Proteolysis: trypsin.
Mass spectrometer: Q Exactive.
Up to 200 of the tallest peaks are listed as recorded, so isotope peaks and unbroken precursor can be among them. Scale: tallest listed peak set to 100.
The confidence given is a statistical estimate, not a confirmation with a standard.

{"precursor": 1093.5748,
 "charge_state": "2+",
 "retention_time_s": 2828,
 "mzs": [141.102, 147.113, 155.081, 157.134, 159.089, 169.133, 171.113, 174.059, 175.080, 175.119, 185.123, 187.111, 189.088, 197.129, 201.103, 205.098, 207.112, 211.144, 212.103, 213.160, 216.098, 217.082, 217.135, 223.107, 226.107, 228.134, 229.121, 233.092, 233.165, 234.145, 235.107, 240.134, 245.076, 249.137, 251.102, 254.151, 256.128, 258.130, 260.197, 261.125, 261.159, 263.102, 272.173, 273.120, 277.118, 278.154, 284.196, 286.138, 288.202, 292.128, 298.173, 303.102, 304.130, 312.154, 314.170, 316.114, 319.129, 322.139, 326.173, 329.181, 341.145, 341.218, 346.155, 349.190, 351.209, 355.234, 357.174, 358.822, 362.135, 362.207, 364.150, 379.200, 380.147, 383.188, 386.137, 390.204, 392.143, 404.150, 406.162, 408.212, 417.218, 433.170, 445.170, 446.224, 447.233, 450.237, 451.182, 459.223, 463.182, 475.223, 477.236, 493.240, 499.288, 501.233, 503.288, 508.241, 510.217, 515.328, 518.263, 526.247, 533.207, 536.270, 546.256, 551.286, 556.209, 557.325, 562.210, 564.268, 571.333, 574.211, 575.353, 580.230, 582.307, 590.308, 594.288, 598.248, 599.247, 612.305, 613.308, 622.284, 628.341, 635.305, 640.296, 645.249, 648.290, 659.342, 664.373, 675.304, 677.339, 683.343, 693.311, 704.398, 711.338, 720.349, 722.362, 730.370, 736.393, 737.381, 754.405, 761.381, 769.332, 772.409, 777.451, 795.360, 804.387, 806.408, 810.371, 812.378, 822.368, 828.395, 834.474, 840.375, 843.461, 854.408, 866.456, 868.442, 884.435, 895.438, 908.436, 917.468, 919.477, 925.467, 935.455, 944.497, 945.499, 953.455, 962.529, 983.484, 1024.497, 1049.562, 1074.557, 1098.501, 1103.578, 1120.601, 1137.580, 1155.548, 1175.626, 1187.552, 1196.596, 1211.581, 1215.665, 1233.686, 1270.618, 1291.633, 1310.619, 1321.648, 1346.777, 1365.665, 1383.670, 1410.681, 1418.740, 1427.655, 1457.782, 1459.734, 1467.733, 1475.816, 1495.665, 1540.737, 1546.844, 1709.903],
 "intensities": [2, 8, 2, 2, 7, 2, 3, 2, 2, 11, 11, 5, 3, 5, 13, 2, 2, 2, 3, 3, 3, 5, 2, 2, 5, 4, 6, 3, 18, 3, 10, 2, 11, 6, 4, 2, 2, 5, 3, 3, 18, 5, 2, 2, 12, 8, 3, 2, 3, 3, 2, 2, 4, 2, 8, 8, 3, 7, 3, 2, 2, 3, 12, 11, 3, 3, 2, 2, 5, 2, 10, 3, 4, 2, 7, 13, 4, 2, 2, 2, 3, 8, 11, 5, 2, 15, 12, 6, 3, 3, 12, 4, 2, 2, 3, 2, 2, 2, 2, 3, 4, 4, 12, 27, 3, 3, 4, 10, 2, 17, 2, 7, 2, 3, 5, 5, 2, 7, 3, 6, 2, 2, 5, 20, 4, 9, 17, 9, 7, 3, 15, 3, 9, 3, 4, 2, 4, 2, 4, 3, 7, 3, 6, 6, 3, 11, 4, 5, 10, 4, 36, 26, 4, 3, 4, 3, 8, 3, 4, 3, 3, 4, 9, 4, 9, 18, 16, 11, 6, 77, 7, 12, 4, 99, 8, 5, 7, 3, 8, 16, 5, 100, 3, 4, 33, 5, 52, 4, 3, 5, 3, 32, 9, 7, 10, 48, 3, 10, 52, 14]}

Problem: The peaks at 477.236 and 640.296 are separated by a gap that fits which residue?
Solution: Here the gap is 163.060, a match for tyrosine (Y) with its residue mass of 163.063.

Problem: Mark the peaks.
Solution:
* 1233.69 = y12
* 1120.60 = y11
* 1049.56 = y10
* 1346.78 = y13
* 1546.84 = y15
* 1475.82 = y14
* 834.47 = y8
* 551.29 = y5
* 840.38 = b7
* 261.16 = b2
* 953.46 = b8
* 233.17 = a2
* 664.37 = y6
* 962.53 = y9
* 450.24 = y4
* 1709.90 = y16
* 390.20 = b3
* 277.12 = FE internal
* 451.18 = ESYA internal
* 477.24 = b4
* 349.19 = y3
* 822.37 = b7-H2O
* 235.11 = YA internal
* 364.15 = FES internal
* 1457.78 = y14-H2O
* 935.46 = b8-H2O
* 711.34 = b6
* 945.50 = y9-NH3
* 147.11 = y1
* 1137.58 = b10
* 278.15 = y2
* 314.17 = AEI internal
* 612.31 = a5
* 322.14 = SYA internal
* 459.22 = b4-H2O
* 777.45 = y7
* 622.28 = b5-H2O
* 362.14 = ESY-H2O internal
* 1215.67 = y12-H2O
* 640.30 = b5
* 217.08 = ES internal
* 812.38 = a7
* 251.10 = SY internal
* 304.13 = TAM internal
* 925.47 = a8
* 1103.58 = y11-NH3
* 380.15 = ESY internal
* 261.13 = y2-NH3
* 216.10 = SQ internal
* 613.31 = a5 iso1
* 171.11 = GL internal
* 233.09 = SY-H2O internal
* 683.34 = a6
* 284.20 = GLL internal
* 189.09 = ES-CO internal
* 362.21 = a3
* 223.11 = SY-CO internal
* 207.11 = YA-CO internal
* 273.12 = SQG internal

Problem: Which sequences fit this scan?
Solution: LFESYAEILASQGLLTTAMK - 99%